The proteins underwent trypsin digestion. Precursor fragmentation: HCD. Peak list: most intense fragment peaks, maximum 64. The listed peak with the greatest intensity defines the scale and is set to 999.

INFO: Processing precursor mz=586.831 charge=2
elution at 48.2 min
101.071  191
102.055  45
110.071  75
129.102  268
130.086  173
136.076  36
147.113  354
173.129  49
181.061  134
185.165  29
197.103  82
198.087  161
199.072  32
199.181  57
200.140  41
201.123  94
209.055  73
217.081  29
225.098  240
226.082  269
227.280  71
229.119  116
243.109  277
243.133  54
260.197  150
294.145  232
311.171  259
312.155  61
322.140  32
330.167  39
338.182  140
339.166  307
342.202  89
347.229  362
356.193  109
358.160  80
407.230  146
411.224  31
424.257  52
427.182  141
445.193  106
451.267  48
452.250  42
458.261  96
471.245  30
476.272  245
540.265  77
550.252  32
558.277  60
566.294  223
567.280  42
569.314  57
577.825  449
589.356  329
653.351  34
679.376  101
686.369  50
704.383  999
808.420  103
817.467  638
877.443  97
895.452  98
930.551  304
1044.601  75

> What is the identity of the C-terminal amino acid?
Lysine, written K.

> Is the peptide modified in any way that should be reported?
None.

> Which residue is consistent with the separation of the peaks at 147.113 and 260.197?
Here the gap is 113.084, a match for leucine or isoleucine (L/I) with its residue mass of 113.084.

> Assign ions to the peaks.
147.113 (y1); 260.197 (y2); 347.229 (y3); 476.272 (y4); 589.356 (y5); 704.383 (y6); 817.467 (y7); 930.551 (y8); 1044.601 (y9); 243.109 (b2); 356.193 (b3); 129.102 (y1-H2O); 130.086 (y1-NH3); 458.261 (y4-H2O); 686.369 (y6-H2O); 225.098 (b2-H2O); 226.082 (b2-NH3); 338.182 (b3-H2O); 339.166 (b3-NH3); 451.267 (b4-H2O); 452.250 (b4-NH3); 566.294 (b5-H2O); 567.280 (b5-NH3); 679.376 (b6-H2O); 808.420 (b7-H2O); 895.452 (b8-H2O); 101.071 (a1); 577.825 (p-H2O++); 173.129 (int(SL-CO)); 199.072 (int(ES-H2O)); 201.123 (int(SL)); 217.081 (int(ES)); 229.119 (int(LD)); 243.133 (int(IE)); 312.155 (int(IES-H2O)); 330.167 (int(IES)); 342.202 (int(LLD)); 358.160 (int(DIE)); 445.193 (int(DIES)); 471.245 (int(LDIE)); 102.055 (immonium E)

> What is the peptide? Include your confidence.
QNLLDIESLK
Probability: 99%
Close rivals: n/a

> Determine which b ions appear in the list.
b2 and b3.

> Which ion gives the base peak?
Ion: y6. m/z: 704.383. Corresponds to the last 6 residues (DIESLK), charge 1+.

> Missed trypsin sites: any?
The peptide contains none.